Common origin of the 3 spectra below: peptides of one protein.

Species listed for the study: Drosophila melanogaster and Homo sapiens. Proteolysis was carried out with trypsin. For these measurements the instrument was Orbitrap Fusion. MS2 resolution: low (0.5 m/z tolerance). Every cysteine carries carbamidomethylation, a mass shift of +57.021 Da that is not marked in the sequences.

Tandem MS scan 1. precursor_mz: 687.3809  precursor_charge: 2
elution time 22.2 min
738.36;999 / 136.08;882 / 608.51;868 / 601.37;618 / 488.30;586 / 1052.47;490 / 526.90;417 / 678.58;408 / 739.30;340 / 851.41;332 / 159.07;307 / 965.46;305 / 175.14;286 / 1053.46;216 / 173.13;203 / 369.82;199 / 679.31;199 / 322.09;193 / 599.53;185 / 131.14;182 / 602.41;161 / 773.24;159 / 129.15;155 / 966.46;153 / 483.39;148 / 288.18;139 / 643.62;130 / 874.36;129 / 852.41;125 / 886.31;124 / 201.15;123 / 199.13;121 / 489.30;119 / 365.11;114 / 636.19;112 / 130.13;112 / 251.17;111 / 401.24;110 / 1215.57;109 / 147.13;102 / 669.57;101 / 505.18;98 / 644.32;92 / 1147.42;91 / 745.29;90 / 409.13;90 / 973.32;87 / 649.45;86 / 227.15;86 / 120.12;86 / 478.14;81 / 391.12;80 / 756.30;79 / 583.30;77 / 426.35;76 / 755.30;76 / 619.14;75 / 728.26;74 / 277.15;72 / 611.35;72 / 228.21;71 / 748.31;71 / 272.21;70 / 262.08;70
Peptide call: SAYSNLHLSLLR
P(correct): 99%
Labelled peaks: 131.14 a(2) | 136.08 immonium Y | 159.07 b(2) | 175.14 y(1) | 288.18 y(2) | 322.09 b(3) | 369.82 y(6)++ | 391.12 b(4)-H2O | 401.24 y(3) | 409.13 b(4) | 426.35 y(7)++ | 483.39 y(8)++ | 488.30 y(4) | 489.30 y(4) isotope | 505.18 b(5)-H2O | 526.90 y(9)++ | 583.30 y(5)-H2O | 601.37 y(5) | 602.41 y(5) isotope | 608.51 y(10)++ | 619.14 b(6)-NH3 | 636.19 b(6) | 678.58 prec-H2O++ | 738.36 y(6) | 739.30 y(6) isotope | 755.30 b(7)-H2O | 756.30 b(7)-NH3 | 773.24 b(7) | 851.41 y(7) | 852.41 y(7) isotope | 886.31 b(8) | 965.46 y(8) | 966.46 y(8) isotope | 973.32 b(9) | 1052.47 y(9) | 1053.46 y(9) isotope | 1215.57 y(10)

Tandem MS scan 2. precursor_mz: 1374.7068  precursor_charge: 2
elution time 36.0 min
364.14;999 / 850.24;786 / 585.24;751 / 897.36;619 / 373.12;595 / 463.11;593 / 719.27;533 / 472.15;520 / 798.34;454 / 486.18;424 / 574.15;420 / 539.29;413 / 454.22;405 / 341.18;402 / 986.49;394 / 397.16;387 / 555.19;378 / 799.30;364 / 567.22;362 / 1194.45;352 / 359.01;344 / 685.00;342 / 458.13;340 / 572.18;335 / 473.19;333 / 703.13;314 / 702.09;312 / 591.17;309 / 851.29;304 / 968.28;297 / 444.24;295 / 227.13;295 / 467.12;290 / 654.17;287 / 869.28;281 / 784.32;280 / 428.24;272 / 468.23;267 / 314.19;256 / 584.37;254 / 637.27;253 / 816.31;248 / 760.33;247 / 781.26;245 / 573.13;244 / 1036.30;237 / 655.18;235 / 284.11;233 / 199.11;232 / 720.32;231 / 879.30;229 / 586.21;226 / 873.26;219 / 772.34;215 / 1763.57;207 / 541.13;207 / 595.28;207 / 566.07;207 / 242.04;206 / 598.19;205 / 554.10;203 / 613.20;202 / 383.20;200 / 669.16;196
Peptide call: LISTAVSGSVAPLLSSAGTWMQQVGCK
P(correct): 99%
Labelled peaks: 199.11 a(2) | 227.13 b(2) | 314.19 b(3) | 364.14 y(3) | 397.16 b(4)-H2O | 463.11 y(4) | 486.18 b(5) | 567.22 b(6)-H2O | 574.15 y(5)-NH3 | 585.24 b(6) | 586.21 b(6) isotope | 591.17 y(5) | 654.17 b(7)-H2O | 719.27 y(6) | 720.32 y(6) isotope | 798.34 b(9)-H2O | 816.31 b(9) | 850.24 y(7) | 851.29 y(7) isotope | 897.36 b(10)-H2O | 986.49 b(11) | 1036.30 y(8) | 1194.45 y(10)

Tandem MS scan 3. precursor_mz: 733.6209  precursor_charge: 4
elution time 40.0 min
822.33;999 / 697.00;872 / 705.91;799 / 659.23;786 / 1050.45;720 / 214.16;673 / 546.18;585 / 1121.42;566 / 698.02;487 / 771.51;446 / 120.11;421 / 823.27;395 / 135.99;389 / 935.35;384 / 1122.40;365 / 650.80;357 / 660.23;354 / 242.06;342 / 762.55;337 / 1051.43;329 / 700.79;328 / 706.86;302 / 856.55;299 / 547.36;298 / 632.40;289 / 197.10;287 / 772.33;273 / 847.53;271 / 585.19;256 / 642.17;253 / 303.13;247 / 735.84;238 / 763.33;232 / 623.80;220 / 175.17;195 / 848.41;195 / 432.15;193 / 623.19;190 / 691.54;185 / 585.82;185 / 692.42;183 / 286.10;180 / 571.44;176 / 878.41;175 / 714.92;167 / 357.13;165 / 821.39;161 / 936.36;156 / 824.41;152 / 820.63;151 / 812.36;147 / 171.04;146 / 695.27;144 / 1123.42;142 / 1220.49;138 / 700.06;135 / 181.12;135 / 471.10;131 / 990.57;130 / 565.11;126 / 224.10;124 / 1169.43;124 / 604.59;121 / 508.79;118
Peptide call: QLPMVGPHFAANFMVAVADLYLNEQR
P(correct): 99%
Labelled peaks: 120.11 immonium F | 135.99 immonium Y | 175.17 y(1) | 214.16 a(2) | 224.10 b(2)-H2O | 242.06 b(2) | 286.10 y(2)-NH3 | 303.13 y(2) | 432.15 y(3) | 546.18 y(4) | 632.40 b(12)++ | 659.23 y(5) | 660.23 y(5) isotope | 695.27 a(7) | 697.00 b(13)-H2O++ | 705.91 b(13)++ | 771.51 b(14)++ | 812.36 b(15)-NH3++ or b(15)-H2O++ | 821.39 b(15)++ or y(22)+++ | 822.33 y(6) | 823.27 y(6) isotope | 847.53 b(16)-H2O++ | 856.55 b(16)++ | 935.35 y(7) | 936.36 y(7) isotope | 1050.45 y(8) | 1051.43 y(8) isotope | 1121.42 y(9) | 1122.40 y(9) isotope | 1220.49 y(10)

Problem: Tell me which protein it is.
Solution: Integrator complex subunit 15 (IntS15, Q9VPF9, Drosophila melanogaster).

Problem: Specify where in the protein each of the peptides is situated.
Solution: LISTAVSGSVAPLLSSAGTWMQQVGCK (124-150), QLPMVGPHFAANFMVAVADLYLNEQR (178-203), SAYSNLHLSLLR (268-279).

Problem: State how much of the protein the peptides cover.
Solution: The peptides cover 65 of the 373 residues, i.e. 17%.